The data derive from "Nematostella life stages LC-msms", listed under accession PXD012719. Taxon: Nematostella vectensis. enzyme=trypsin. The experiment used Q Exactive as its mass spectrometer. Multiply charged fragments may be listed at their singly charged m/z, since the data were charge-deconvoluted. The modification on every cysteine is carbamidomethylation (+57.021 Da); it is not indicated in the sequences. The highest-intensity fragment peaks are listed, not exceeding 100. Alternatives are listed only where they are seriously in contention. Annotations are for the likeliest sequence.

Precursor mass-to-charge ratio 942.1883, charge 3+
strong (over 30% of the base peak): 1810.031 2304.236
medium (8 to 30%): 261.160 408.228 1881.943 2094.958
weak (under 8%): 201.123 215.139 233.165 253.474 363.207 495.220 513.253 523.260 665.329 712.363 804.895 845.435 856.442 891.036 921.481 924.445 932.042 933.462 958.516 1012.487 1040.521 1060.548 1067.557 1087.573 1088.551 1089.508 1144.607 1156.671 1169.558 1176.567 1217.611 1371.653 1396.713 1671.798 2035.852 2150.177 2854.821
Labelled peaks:
ion	m/z
y17	1810.03
y20 +PQD	2150.18
y22 +PG	2304.24
b2 +FL	261.16
b3 +F	408.23
a2	233.17
int(SL)	201.12
int(PGPQD)	495.22
Suggested sequence: FLFIPGPQDPGPGNILPRPPIPESLR 60% or anything else 40%
Neutral mass: 2823.543 Da